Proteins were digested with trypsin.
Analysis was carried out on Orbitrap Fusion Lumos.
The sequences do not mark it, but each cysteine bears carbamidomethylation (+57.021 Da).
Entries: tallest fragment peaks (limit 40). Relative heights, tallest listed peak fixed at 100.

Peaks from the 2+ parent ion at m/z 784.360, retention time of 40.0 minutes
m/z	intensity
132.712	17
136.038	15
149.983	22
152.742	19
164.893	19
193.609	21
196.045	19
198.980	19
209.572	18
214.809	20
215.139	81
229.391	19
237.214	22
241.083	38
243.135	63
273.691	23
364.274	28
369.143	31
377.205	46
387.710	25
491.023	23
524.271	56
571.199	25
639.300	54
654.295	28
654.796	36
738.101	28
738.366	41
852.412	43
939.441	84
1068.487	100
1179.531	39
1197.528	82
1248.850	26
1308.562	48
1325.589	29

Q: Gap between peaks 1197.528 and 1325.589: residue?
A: The distance between the peaks is 128.061, which fits the residue mass of glutamine (Q), 128.059.

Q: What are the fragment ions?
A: 377.205 y3 +TEK; 524.271 y4 +F; 639.300 y5 +D; 738.366 y6 +V; 852.412 y7 +N; 939.441 y8 +S; 1068.487 y9 +E; 1197.528 y10 +E; 1325.589 y11 +Q; 243.135 b2 +IE; 1308.562 y11-NH3; 654.295 y11-H2O^2; 215.139 a2; 654.796 y11-H2O^2 isotope

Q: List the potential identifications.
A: IEQEESNVDFTEK
ID confidence: 99%

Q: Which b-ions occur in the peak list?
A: b2.

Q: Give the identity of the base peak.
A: The m/z 1068.487 peak is y9, meaning the last 9 residues (ESNVDFTEK), charge 1+.